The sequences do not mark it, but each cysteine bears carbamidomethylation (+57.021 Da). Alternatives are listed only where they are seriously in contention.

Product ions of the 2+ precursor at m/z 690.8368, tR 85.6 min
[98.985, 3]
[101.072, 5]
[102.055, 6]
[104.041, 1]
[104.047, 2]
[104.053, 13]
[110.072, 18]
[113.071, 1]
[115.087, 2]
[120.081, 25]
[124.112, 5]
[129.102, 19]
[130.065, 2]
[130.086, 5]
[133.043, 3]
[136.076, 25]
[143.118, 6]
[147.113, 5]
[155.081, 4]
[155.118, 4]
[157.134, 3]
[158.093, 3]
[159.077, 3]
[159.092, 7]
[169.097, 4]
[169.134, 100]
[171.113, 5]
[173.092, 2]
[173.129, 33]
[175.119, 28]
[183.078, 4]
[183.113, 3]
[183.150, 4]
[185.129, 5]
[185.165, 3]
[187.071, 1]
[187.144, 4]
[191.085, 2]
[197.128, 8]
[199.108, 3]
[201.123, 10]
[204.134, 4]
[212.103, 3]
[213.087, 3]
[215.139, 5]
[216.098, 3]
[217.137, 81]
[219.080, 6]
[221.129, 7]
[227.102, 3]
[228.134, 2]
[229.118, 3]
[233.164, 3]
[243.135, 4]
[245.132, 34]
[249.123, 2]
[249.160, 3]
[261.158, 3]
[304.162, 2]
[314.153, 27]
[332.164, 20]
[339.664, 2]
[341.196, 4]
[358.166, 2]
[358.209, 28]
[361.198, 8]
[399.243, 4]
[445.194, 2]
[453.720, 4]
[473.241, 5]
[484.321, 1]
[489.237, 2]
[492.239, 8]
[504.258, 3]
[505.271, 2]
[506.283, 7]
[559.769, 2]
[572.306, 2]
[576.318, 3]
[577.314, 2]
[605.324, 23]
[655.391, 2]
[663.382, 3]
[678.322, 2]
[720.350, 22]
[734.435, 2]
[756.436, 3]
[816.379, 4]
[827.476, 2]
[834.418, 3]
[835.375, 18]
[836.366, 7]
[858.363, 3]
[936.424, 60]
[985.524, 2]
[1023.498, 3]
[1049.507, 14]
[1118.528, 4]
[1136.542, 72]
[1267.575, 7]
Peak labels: a2 at 217.137 | y9 at 1136.542 | y7 at 936.424 | b2 at 245.132 | int SI-CO at 173.129 | y1 at 175.119 | b3-H2O at 314.153 | y4 at 605.324 | y5 at 720.350 | b3 at 332.164 | y6 at 835.375 | y8 at 1049.507 | imm. M at 104.053 | int SI at 201.123 | int IT-H2O at 197.128 | y3 at 492.239 | y2 at 361.198 | imm. W at 159.092 | y10 at 1267.575 | int MS at 219.080 | int IT at 215.139 | y9-H2O at 1118.528 | int IT-CO at 187.144 | y1-NH3 at 158.093 | int SI-H2O at 183.113 | int DL at 229.118 | int MS-CO at 191.085 | int ITDD at 445.194 | y9-H2O^2+ at 559.769
Candidates, best first:
* LMSITDDLMWR (very high)
Calculated mass: 1379.6577 Da
Error: +0.9 ppm
Matched intensity: 56%
Backbone bonds with an ion: 10 of 10
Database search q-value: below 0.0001
Protein's organism: Myxococcus xanthus
Observed mass: 1379.659 Da
Order taken from the database: none

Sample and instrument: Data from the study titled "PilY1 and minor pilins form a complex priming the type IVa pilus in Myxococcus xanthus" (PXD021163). Species: Myxococcus xanthus DK 1622. Experimental condition: strain: DK1622 derivative. Protease: trypsin. Acquisition instrument: Q Exactive.